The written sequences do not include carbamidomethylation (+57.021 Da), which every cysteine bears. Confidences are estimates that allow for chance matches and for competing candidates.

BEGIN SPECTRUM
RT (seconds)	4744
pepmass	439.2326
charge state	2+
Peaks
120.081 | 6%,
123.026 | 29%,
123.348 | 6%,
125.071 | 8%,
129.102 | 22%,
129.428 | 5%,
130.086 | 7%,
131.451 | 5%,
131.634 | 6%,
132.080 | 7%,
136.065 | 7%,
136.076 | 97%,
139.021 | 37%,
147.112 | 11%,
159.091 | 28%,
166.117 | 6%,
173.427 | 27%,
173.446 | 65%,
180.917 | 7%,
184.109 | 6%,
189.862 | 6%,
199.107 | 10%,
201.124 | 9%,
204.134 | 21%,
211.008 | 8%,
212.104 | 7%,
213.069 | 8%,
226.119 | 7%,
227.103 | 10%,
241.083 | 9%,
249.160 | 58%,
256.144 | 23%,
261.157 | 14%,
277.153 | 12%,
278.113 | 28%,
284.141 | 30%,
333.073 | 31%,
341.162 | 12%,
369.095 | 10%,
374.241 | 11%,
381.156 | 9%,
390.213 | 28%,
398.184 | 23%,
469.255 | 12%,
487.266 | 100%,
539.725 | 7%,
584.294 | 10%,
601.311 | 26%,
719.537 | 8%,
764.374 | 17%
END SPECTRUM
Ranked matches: {"IYNPWGK": "almost certain"}
Modified residues: none | Chemical formula: C43H60N10O10 | Calculated monoisotopic mass: 876.4494 Da | Cleavages seen: 6 of 6 | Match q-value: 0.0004 | Protein match: Centrosome and spindle pole associated protein 1 (Cspp1, B2RX88) | Position in protein: 616-622 | Protein's organism: Mus musculus | Order taken from the database: none
Annotated peaks: {"487.266": "y4", "136.076": "imm. Y", "249.160": "a2", "284.141": "internal PW", "278.113": "internal YN", "159.091": "imm. W", "390.213": "y3", "601.311": "y5", "398.184": "internal NPW", "256.144": "internal PW-28", "129.102": "y1-18", "204.134": "y2", "764.374": "y6", "341.162": "internal PWG", "469.255": "y4-18", "277.153": "b2", "147.112": "y1", "130.086": "y1-17", "212.104": "internal NP", "184.109": "internal NP-28"}

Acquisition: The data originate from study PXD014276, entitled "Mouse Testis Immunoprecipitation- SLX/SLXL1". Sample from Mus musculus. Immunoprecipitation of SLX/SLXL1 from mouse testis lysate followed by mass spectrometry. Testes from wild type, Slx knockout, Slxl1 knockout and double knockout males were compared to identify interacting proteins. Conditions of this sample: material: testis lysate; treatment: SLX/SLXL1 antibody immunoprecipitation. Digestion was done with trypsin. Ions fragmented via HCD.